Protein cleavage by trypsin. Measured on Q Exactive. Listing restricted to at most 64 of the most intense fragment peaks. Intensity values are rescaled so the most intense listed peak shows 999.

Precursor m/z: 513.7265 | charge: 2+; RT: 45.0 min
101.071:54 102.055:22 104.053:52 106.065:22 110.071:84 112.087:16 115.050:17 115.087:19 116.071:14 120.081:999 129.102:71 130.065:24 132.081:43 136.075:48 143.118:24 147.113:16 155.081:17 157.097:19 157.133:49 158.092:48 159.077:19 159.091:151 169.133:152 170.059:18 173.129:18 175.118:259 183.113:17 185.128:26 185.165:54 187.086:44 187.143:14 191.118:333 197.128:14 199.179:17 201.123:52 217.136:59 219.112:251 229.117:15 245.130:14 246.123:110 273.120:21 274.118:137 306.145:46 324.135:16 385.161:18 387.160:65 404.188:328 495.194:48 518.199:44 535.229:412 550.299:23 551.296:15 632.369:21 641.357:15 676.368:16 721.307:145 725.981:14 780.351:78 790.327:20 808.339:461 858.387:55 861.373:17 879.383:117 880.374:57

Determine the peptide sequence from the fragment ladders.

The precursor at m/z 513.7265 with charge 2+ has a neutral mass of 1025.438 Da.

Take water plus a proton (19.018) as the start and read the y series from the C-terminus:
y1 175.118: +156.100 = R
y 404.188: +229.070 = a gap consistent with D + N
y 535.229: +131.041 = M
y 721.307: +186.078 = W
y 808.339: +87.032 = S
y 879.383: +71.044 = A
Final y -> MH+: 147.06 = F

b ladder as read from the N-terminus, with a proton (1.007) as the base:
b2 219.112: +218.105 = a gap consistent with A + F
b3 306.145: +87.033 = S

These steps get as far as FASWM[229.070]R, leaving the gaps open.

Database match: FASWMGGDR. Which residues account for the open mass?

GGD weighs 229.070, for the gap of 229.070.
Calculated mass 1025.439 Da; observed 1025.438 Da.

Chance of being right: 0.99
Peak annotations: 104.053 (Imm-M) | 112.087 (Imm-R-NH3) | 115.050 (int. GG) | 120.081 (Imm-F) | 158.092 (y1-NH3) | 159.077 (int. AS) | 159.091 (Imm-W) | 175.118 (y1) | 191.118 (a2) | 219.112 (b2) | 246.123 (int. SW-CO) | 273.120 (y2-NH3) | 274.118 (int. SW) | 306.145 (b3) | 387.160 (y4-NH3) | 404.188 (y4) | 518.199 (y5-NH3) | 535.229 (y5) | 721.307 (y6) | 790.327 (y7-H2O) | 808.339 (y7) | 861.373 (y8-H2O) | 879.383 (y8)